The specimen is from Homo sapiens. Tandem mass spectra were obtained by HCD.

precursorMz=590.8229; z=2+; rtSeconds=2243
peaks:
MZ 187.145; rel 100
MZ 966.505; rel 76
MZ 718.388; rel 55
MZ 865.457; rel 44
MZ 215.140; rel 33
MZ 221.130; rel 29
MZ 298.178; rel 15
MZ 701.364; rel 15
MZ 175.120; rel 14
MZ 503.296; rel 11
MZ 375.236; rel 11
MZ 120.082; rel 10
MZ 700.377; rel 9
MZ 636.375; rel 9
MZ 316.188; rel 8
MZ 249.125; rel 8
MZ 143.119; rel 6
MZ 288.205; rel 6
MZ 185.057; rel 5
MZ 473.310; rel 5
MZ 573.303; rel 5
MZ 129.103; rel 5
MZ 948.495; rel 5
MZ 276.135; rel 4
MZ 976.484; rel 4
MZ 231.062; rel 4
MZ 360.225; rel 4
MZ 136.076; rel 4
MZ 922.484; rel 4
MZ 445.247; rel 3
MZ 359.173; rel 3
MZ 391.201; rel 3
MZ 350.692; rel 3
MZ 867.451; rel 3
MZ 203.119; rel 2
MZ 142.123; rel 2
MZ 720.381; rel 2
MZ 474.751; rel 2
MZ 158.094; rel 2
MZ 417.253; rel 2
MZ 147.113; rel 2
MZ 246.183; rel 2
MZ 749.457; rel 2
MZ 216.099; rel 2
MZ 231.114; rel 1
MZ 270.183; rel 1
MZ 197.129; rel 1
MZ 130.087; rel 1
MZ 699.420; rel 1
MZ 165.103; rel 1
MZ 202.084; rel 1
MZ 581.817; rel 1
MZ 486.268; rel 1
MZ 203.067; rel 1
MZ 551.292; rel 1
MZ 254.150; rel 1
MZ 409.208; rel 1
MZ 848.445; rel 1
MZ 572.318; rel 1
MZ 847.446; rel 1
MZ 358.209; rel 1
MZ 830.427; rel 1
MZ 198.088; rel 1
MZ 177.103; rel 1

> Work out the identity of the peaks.
175.120 y1 | 288.205 y2 | 375.236 y3 | 503.296 y4 | 718.388 y6 | 865.457 y7 | 966.505 y8 | 215.140 b2 | 316.188 b3 | 158.094 y1-NH3 | 358.209 y3-NH3 | 486.268 y4-NH3 | 572.318 y5-H2O | 700.377 y6-H2O | 701.364 y6-NH3 | 350.692 y6-H2O 2+ | 847.446 y7-H2O | 948.495 y8-H2O | 474.751 y8-H2O 2+ | 197.129 b2-H2O | 298.178 b3-H2O | 445.247 b4-H2O | 573.303 b5-H2O | 187.145 a2 | 581.817 p-H2O 2+ | 198.088 int QS-H2O | 216.099 int QS | 221.130 int TF-CO | 231.114 int TF-H2O | 249.125 int TF | 276.135 int FQ | 120.082 imm F | 848.445 y7-H2O iso1

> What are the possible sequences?
#1 TLTFQSQSLR, 99%

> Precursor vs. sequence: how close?
Calc. m/z 590.8197, error +5.5 ppm.

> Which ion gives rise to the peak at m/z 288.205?
That's y2 at m/z 288.205, in other words the last 2 residues (LR), charge 1+.

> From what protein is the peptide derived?
Microtubule-associated tumor suppressor candidate 2 (MTUS2, Q5JR59), residues 1198 to 1207.